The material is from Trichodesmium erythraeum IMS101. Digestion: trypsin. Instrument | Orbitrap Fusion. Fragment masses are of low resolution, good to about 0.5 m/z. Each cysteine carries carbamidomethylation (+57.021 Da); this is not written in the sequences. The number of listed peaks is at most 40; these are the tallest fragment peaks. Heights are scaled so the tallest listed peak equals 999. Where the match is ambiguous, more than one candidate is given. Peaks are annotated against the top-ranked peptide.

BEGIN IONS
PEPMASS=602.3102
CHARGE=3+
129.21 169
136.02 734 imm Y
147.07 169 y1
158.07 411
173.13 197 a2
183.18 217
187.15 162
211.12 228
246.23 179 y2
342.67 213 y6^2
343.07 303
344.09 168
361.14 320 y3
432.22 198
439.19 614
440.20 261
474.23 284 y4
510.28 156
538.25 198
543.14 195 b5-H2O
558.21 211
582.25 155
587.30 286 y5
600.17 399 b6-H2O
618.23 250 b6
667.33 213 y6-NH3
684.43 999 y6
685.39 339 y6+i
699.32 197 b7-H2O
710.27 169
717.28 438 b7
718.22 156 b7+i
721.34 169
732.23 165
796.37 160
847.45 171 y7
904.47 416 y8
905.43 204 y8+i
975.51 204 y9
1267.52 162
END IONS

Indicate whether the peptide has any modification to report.
No, none to report.

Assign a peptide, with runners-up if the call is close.
1. EACEAGVLAGYPLIDVK [0.99]

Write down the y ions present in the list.
y1, y2, y3, y4, y5, y6, y7, y8 and y9.

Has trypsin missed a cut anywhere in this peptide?
None.

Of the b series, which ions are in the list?
b6 and b7.